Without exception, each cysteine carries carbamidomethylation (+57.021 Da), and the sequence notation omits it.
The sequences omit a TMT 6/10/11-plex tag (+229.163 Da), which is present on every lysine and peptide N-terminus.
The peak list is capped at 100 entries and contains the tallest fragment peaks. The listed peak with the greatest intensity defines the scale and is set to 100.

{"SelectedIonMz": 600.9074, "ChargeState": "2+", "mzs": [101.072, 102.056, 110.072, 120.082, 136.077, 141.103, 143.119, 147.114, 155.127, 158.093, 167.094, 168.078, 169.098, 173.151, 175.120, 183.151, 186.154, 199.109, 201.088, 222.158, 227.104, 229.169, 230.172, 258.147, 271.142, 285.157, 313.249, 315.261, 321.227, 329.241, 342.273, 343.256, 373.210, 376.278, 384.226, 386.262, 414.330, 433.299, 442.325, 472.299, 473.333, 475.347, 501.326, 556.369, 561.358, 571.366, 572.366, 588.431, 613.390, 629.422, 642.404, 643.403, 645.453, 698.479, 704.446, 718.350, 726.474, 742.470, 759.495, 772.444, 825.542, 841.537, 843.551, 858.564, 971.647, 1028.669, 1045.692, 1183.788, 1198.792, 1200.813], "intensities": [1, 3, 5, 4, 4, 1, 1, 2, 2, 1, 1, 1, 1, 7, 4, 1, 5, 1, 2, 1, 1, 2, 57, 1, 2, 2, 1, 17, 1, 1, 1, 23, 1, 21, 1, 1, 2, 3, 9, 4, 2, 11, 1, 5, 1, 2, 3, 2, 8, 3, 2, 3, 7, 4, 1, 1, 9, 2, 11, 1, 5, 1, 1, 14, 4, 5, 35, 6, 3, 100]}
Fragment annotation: y1 (376.28) | y2 (475.35) | y3 (588.43) | y4 (645.45) | y5 (759.50) | y6 (858.56) | b1 (343.26) | b2 (442.33) | b3 (556.37) | b4 (613.39) | b5 (726.47) | b6 (825.54) | y5-NH3 (742.47) | y6-NH3 (841.54) | a1 (315.26) | a2 (414.33) | a5 (698.48) | prec (1200.81) | VNG internal (271.14) | NGI internal (285.16) | VNGI internal (384.23) | whole tag (230.17)
Assignment: IVNGIVK (99%)
Modified residues: only the fixed ones | Molecular formula: C50[13C]8H103N11[15N]2O13 | Precursor error: -0.4 ppm | Cleavages seen: 6 of 6 | Termini: one end was not made by the enzyme | Residues the ladder does not order: none

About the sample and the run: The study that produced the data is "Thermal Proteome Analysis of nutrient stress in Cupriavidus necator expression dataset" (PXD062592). The sample comes from Cupriavidus necator H16. Recorded for this sample: strain: H16; material: cells. enzyme=trypsin. MS used: Q Exactive. Processing: isotope clusters collapsed and converted to charge 1; other peaks left as measured.